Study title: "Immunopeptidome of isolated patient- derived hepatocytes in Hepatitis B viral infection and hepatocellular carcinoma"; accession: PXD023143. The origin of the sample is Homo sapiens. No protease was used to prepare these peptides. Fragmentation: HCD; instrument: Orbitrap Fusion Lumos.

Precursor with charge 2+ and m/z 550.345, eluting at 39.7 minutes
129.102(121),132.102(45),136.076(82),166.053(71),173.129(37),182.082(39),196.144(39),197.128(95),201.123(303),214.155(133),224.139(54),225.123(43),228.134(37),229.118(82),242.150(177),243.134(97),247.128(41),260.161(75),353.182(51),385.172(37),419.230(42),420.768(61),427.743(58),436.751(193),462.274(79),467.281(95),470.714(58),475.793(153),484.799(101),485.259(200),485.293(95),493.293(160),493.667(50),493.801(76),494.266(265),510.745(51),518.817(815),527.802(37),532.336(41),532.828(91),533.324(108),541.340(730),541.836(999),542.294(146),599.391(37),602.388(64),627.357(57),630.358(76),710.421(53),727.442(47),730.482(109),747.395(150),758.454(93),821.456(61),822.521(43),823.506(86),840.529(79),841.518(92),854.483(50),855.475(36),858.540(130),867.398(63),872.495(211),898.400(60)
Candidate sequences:
1. QLQKKTLQL: secure, 99%
Elemental formula: C49H90N14O14
Calculated monoisotopic mass: 1098.6761 Da
Bonds covered: 6 of 8
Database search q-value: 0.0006
Protein: TRAF3-interacting JNK-activating modulator (TRAF3IP3, Q9Y228)
Location: 469-477
Taxon: Homo sapiens
Annotated peaks:
132.102: y1
214.155: a2
224.139: b2-H2O
225.123: b2-NH3
242.150: b2
243.134: y2-NH3
260.161: y2
353.182: b3-NH3
420.768: b7(2+)
475.793: b8-H2O(2+)
484.799: b8(2+)
541.340: precursor-H2O(2+)
541.836: precursor-NH3(2+)
602.388: y5
710.421: b6-NH3
727.442: b6
730.482: y6
822.521: b7-H2O
823.506: b7-NH3
840.529: b7
841.518: y7-NH3
858.540: y7
Likely co-fragmented peptide: DLNKRVQDL, 2+, precursor 550.81. Ions: b2 229.118, y2 247.128, b5 627.357, y5 630.358, y6 758.454, b7 854.483, y7 872.495